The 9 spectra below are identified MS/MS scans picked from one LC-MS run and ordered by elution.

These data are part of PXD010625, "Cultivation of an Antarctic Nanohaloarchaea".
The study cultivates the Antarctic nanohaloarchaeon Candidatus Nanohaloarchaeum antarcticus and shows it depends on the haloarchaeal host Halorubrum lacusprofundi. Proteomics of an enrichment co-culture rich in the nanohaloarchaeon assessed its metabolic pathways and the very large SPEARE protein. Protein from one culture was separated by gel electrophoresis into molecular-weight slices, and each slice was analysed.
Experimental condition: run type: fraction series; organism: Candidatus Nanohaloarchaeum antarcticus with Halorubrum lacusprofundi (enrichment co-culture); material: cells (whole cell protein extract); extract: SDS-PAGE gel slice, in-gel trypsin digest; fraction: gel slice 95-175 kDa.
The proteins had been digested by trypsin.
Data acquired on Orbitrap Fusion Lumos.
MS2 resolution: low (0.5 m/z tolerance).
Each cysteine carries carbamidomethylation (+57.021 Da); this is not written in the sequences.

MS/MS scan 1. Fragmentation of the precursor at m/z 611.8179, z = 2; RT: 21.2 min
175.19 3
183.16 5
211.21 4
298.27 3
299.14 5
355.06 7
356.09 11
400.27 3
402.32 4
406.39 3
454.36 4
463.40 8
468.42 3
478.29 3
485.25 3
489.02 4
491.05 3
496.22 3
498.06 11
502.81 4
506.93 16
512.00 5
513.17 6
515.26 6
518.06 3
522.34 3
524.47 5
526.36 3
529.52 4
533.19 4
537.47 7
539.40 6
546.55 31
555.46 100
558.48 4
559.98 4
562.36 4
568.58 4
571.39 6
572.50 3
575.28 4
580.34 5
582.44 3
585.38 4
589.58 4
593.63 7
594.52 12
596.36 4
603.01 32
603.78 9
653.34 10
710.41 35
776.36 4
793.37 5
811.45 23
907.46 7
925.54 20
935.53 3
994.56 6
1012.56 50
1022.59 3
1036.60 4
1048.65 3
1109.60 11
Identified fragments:
y11^2	555.46
y10	1012.56
y7	710.41
precursor-H2O^2	603.01
y11-H2O^2	546.55
y8	811.45
y9	925.54
y10^2	506.93
y10-H2O^2	498.06
y11	1109.60
y7^2	356.09
y6	653.34
y9^2	463.40
y10-H2O	994.56
y4	539.40
a2	183.16
b2	211.21
y5	596.36
y3	402.32
b5-NH3	496.22
y4-NH3	522.34
y1	175.19
a5	485.25
b3	298.27
b11	1048.65
b10	935.53
Candidate: IPSNTGGGHNLR
P(correct): 99%
Modifications: none
Calculated mass: 1221.6214 Da
Precursor mass error: -0.2 ppm
Bond coverage: 11 of 11

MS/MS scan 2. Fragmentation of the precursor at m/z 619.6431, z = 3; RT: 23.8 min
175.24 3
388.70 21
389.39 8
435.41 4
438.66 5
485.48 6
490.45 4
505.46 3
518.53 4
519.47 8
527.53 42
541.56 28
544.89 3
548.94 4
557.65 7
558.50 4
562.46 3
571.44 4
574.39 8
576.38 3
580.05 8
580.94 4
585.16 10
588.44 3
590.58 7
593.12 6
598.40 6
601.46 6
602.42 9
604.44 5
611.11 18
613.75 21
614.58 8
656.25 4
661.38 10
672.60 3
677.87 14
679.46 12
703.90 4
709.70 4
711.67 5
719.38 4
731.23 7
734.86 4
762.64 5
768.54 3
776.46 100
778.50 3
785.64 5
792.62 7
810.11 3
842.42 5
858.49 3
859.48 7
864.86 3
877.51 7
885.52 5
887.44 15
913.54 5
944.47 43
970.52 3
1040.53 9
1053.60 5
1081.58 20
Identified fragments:
y7	776.46
b9	944.47
b10^2 or y10-H2O^2	541.56
precursor-H2O^3	613.75
y7^2	388.70
b10	1081.58
b8	887.44
y6	679.46
b6	661.38
y8	913.54
b4	490.45
y1	175.24
y9	970.52
a5	576.38
Candidate: RFVSNGPEGHPGANYVR
P(correct): 99%
Modifications: none
Calculated mass: 1855.9078 Da
Precursor mass error: -0.2 ppm
Bond coverage: 7 of 16

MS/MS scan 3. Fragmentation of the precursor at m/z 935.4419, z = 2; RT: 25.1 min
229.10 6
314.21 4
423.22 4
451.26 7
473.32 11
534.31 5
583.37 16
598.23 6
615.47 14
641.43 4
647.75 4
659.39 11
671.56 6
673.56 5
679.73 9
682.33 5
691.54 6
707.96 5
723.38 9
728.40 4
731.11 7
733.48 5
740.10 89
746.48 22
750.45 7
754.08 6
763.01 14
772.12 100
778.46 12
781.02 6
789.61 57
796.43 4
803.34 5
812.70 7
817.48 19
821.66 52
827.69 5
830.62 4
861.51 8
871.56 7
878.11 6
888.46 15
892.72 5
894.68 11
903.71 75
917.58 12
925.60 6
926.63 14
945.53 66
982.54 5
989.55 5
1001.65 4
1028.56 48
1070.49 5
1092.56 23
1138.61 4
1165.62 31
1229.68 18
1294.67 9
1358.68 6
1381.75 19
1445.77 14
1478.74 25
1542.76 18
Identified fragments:
y15^2	772.12
y10	945.53
y16^2	821.66
y11	1092.56
y7	746.48
y8	817.48
y15	1542.76
y12	1229.68
y9	888.46
y15-H2O^2	763.01
y12^2	615.47
precursor-H2O^2	926.63
y14	1445.77
b7	778.46
y4	473.32
y6	659.39
y14^2	723.38
y13^2	679.73
a7	750.45
y9-NH3	871.56
b8	925.60
b2	229.10
y13	1358.68
b9	982.54
y7-H2O	728.40
Candidate: IDVPSEHM[+15.9949]GAASGEIQGR
P(correct): 99%
Modifications: oxidation on M8
Calculated mass: 1868.8687 Da
Precursor mass error: +0.3 ppm
Bond coverage: 12 of 17

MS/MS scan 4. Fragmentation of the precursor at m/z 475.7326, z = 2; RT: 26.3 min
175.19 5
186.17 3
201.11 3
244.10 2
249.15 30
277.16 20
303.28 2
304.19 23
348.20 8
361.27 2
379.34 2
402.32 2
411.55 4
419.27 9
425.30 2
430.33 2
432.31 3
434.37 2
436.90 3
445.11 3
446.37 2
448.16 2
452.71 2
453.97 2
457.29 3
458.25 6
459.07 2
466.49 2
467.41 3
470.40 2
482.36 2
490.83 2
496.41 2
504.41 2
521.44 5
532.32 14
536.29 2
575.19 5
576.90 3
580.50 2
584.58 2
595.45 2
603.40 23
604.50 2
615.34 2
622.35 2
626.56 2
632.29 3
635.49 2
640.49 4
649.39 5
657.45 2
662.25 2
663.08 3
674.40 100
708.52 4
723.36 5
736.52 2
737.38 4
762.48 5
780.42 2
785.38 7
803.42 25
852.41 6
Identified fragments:
y6	674.40
a2	249.15
y7	803.42
y5	603.40
y2	304.19
b2	277.16
y4 or b5	532.32
y3 or b4	419.27
b3	348.20
y7-H2O	785.38
y1	175.19
y5 iso1	604.50
y6-NH3	657.45
Candidate: FEAALDER
P(correct): 99%
Modifications: none
Calculated mass: 949.4505 Da
Precursor mass error: +0.1 ppm
Bond coverage: 5 of 7

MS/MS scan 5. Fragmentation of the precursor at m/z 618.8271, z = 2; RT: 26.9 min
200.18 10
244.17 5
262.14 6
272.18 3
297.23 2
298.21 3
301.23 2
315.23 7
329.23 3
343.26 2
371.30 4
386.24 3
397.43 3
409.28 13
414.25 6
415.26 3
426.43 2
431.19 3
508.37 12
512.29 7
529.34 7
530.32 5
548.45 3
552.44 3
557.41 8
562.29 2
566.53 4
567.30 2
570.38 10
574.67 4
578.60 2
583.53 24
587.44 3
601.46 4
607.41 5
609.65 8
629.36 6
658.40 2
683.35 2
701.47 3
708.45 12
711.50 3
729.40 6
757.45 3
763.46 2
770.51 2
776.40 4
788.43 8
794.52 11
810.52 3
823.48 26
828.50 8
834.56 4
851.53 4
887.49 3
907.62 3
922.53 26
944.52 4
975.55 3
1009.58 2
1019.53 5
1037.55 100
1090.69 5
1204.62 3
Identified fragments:
y9	1037.55
y8	922.53
y7	823.48
y10^2	583.53
y3	409.28
y4	508.37
y6	708.45
b2	200.18
precursor-H2O^2	609.65
b8	828.50
b3	315.23
b5	529.34
b5-NH3	512.29
y2	262.14
b7	729.40
b4	414.25
y2-H2O	244.17
y5	607.41
y9-H2O	1019.53
b10	1090.69
b9	975.55
a7	701.47
b7-H2O	711.50
b8-H2O	810.52
a4	386.24
b3-NH3	298.21
b3-H2O	297.23
Candidate: AKDVDTVVFDK
P(correct): 99%
Modifications: none
Calculated mass: 1235.6398 Da
Precursor mass error: -0.1 ppm
Bond coverage: 10 of 10

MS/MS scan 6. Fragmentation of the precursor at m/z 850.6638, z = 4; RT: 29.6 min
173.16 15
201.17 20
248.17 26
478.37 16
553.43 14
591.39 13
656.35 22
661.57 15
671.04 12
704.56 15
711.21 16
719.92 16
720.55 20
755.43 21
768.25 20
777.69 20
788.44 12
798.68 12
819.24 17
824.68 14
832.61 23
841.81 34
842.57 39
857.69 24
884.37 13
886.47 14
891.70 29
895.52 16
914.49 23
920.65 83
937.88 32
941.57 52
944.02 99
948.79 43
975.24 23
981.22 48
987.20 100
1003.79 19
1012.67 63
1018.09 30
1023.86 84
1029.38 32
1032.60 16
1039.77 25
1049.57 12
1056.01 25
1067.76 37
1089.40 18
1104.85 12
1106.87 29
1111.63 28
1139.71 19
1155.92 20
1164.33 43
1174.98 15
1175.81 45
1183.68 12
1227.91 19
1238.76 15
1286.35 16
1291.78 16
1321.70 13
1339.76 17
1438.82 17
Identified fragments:
y26^3	987.20
y25^3	944.02
y17^2	1012.67
b21-H2O^2	1175.81
y16^2	948.79
y20^2	1164.33
y14^2	841.81
y15^2	891.70
y19^2 or b20^2	1106.87
y2	248.17
y18^2	1056.01
y22^3	857.69
y13^2	777.69
b2	201.17
y21^3	819.24
b24-H2O^2	1339.76
y12	1438.82
y12^2	719.92
y4	478.37
y9	1032.60
y6 or y18^3	704.56
a2	173.16
y5	591.39
Candidate: EALQEAGMDKDTSQNVEDIHRTNILIDDTK
P(correct): 99%
Modifications: none
Calculated mass: 3398.6260 Da
Precursor mass error: +0.0 ppm
Bond coverage: 17 of 29

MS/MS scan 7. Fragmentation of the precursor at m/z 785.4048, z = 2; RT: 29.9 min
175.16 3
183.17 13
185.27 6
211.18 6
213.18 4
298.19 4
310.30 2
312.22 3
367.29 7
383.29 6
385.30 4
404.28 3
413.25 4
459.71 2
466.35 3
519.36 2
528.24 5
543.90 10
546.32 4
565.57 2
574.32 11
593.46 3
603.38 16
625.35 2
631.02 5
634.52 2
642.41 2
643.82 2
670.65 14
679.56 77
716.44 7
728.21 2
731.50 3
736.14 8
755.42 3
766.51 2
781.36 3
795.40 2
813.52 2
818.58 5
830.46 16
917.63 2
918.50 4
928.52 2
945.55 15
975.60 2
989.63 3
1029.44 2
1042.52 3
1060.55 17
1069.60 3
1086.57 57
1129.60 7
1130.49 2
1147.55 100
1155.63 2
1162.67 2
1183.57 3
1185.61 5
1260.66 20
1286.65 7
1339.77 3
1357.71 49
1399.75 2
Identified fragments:
y10	1147.55
y12^2	679.56
y12	1357.71
y11	1260.66
y9	1060.55
y5	603.38
y7	830.46
y8	945.55
y12-H2O^2	670.65
y10^2	574.32
y13^2	736.14
y6	716.44
y10-H2O	1129.60
y3	383.29
a2	185.27
y4-H2O	528.24
y11^2	631.02
y4	546.32
b2	213.18
y12-H2O	1339.77
y1	175.16
y2	312.22
y9-H2O	1042.52
b6	625.35
b3	310.30
y8-NH3	928.52
Candidate: VLPISDDNLGYAHR
P(correct): 99%
Modifications: none
Calculated mass: 1568.7947 Da
Precursor mass error: +0.2 ppm
Bond coverage: 13 of 13

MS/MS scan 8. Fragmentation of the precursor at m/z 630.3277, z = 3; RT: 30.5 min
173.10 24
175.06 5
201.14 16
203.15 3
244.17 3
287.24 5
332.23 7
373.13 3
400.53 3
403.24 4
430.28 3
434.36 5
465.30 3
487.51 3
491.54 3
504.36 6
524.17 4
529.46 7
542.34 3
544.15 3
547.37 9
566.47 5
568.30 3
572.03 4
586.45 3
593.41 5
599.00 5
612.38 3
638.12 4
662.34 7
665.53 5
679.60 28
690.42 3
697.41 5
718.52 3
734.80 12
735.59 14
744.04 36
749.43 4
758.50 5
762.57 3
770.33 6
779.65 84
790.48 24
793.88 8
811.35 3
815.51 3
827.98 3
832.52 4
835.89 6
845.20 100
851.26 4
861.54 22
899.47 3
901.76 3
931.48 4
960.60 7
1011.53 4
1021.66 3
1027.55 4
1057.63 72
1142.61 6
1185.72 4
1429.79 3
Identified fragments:
y17^2	845.20
y16^2	779.65
y11	1057.63
y15^2	744.04
y14^2	679.60
a2	173.10
y8	790.48
y9	861.54
b2	201.14
y15-NH3^2	735.59
y15-H2O^2	734.80
y5	547.37
y6	662.34
y10	960.60
b3	332.23
y12^2	593.41
y4	434.36
b10-NH3	1011.53
y12	1185.72
b8	832.52
b4	403.24
b9^2	465.30
y18^2	901.76
Candidate: SLMAEGDKPVAGADLSSLK
P(correct): 99%
Modifications: none
Calculated mass: 1887.9612 Da
Precursor mass error: +0.0 ppm
Bond coverage: 13 of 18

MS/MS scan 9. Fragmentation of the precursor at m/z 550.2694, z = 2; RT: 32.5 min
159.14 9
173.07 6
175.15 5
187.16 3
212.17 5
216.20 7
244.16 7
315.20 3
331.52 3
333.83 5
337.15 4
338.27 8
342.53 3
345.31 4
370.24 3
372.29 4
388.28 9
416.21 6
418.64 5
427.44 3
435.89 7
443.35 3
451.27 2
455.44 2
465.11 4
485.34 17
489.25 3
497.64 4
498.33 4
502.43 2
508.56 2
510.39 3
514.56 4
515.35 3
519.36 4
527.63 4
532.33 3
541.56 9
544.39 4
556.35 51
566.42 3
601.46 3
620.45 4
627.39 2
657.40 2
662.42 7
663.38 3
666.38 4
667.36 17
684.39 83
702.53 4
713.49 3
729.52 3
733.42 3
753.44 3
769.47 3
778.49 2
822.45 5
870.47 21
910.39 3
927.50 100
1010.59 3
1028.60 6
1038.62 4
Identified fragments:
y7	927.50
y5	684.39
y4	556.35
y6	870.47
y3	485.34
y5-NH3	667.36
a4	388.28
imm(W)	159.14
precursor-H2O^2	541.56
y2	338.27
b2	173.07
b4	416.21
y8	1028.60
b3-H2O	212.17
y1	175.15
y5-H2O	666.38
b5	544.39
y8-H2O	1010.59
Candidate: ATGWQAFYR
P(correct): 99%
Modifications: none
Calculated mass: 1098.5247 Da
Precursor mass error: -0.4 ppm
Bond coverage: 8 of 8